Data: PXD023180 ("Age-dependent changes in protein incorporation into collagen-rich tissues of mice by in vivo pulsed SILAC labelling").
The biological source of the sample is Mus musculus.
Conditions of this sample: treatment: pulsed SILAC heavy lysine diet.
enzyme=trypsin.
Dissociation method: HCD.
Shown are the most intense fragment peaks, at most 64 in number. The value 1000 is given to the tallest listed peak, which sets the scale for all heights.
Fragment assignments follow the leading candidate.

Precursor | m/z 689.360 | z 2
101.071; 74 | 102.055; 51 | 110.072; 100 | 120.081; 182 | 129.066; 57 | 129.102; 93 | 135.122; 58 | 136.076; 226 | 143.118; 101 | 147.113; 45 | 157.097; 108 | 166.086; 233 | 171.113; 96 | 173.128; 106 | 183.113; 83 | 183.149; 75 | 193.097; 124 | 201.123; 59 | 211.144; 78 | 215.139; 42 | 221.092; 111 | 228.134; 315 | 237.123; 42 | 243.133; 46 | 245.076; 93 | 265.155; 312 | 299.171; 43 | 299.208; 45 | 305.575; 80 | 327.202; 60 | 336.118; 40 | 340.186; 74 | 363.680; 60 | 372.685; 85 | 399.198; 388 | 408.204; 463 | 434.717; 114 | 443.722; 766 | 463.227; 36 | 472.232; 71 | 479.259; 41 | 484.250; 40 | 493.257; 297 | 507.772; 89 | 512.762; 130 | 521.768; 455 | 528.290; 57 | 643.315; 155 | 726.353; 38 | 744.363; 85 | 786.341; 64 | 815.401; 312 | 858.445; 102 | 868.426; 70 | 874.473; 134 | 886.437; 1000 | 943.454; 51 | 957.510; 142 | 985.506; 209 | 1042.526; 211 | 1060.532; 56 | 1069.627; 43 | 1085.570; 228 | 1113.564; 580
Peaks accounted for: 101.071 is internal GA-CO, 120.081 is Imm-F, 129.066 is internal GA, 129.102 is internal GV-CO, 143.118 is internal AV-CO, 157.097 is internal GV, 166.086 is y1, 171.113 is internal AV, 228.134 is internal AVG, 265.155 is y2, 299.171 is internal AAVG, 327.202 is internal VGAV, 363.680 is b8-H2O++, 372.685 is b8++, 399.198 is b9-H2O++, 408.204 is b9++, 434.717 is b10-H2O++, 443.722 is b10++, 484.250 is b11-H2O++, 493.257 is b11++, 512.762 is b12-H2O++, 521.768 is b12++, 528.290 is b6, 643.315 is b7, 726.353 is b8-H2O, 744.363 is b8, 815.401 is b9, 858.445 is a10, 868.426 is b10-H2O, 886.437 is b10, 957.510 is a11, 985.506 is b11, 1042.526 is b12, 1085.570 is a13, 1113.564 is b13
ID: RGTGGVDTAAVGAVF (prob. 0.99)
PTMs: none; Chemical formula: C59H96N18O20; Matched intensity: 78%; Cleavages seen: 9 of 14; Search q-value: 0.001; Taxon: Mus musculus; Order not shown by the fragments: R1-V6